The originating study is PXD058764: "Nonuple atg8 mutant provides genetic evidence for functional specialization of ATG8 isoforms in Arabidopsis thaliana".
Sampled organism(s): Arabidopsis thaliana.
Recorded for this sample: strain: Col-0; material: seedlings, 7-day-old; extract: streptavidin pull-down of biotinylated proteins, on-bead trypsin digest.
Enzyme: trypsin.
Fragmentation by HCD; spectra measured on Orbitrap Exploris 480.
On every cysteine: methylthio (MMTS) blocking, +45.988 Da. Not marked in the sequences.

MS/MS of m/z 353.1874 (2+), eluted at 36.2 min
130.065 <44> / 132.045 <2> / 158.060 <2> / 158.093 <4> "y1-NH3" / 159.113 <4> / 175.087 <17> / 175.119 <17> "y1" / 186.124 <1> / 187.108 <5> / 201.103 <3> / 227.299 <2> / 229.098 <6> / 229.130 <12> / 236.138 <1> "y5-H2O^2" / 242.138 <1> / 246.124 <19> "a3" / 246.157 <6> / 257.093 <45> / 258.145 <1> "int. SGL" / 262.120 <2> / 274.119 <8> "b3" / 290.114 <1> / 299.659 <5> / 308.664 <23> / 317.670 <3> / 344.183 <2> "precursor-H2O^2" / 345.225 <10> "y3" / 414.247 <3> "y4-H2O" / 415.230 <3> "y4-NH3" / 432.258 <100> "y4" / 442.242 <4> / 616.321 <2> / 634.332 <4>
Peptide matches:
  S(-h2o)FGSGLR | medium, 75%
Neutral mass: 704.360 Da